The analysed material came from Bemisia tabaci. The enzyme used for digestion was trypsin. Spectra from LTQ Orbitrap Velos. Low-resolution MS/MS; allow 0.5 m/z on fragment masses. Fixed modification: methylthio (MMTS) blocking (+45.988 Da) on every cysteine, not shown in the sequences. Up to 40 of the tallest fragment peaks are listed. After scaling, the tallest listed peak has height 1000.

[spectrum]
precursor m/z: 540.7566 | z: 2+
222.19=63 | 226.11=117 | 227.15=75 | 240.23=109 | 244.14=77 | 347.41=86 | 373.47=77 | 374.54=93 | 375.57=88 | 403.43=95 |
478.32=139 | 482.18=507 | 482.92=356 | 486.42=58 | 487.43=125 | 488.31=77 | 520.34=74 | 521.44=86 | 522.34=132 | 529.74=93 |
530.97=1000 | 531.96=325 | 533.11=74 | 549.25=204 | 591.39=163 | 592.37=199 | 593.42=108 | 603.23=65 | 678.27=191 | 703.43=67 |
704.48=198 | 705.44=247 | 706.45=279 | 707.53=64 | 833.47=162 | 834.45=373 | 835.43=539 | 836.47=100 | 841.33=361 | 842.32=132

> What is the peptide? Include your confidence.
[Gln->pyro-Glu]-QKYEAMAEK
Confidence: confident, 99%

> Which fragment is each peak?
222.19,b2-H2O
240.23,b2
347.41,y3
403.43,b3 or b7²⁺
478.32,y4
549.25,y5
603.23,b5
678.27,y6
841.33,y7
842.32,y7 M+1

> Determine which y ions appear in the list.
y3, y4, y5, y6 and y7.

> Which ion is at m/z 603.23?
The peak at m/z 603.23 comes from b5, that is, the first 5 residues (QKYEA), charge 1+.